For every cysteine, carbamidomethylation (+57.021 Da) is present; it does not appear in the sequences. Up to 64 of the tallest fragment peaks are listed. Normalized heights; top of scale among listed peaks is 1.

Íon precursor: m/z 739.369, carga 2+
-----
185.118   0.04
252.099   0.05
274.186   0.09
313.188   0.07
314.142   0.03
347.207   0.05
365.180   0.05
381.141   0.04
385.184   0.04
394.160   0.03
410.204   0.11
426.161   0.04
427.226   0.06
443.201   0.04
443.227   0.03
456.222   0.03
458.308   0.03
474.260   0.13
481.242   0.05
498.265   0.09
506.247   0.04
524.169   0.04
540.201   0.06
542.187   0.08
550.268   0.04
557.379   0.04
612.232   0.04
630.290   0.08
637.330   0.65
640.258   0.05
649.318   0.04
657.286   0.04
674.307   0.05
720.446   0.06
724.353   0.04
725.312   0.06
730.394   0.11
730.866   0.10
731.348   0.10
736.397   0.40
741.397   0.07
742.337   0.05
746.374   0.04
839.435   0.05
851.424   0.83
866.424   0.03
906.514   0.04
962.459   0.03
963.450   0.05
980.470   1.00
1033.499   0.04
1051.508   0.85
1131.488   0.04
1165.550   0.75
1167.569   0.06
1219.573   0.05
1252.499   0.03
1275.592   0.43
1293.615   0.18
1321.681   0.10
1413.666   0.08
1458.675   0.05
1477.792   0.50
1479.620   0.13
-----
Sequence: LAQNAEDVYEAVR
Est. probability: 99%
Modified residues: none
Protein match: Serine protease HTRA2, mitochondrial (Htra2, Q9JIY5)
Protein positions: 420-432
Taxon: Mus musculus
Order not fixed by the main ion series: L1-A2, E10-A11, V12-R13
Annotation: y2 (274.186), y4 (474.260), y5 (637.330), y6 (736.397), y7 (851.424), y8 (980.470), y9 (1051.508), y10 (1165.550), y11 (1293.615), b3 (313.188), b4 (427.226), b5 (498.265), b7 (742.337), y8-H2O (962.459), y8-NH3 (963.450), y9-H2O (1033.499), y11-H2O (1275.592), y12-NH3++ (674.307), b4-NH3 (410.204), b5-NH3 (481.242), b7-NH3 (725.312), precursor-NH3++ (730.866), internal AQNA (385.184)

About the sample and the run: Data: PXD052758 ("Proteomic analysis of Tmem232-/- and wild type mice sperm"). Sampled organism(s): Mus musculus. Cleavage enzyme: trypsin. Acquired on timsTOF Pro. The software merged each recognised isotope cluster into one peak at charge 1.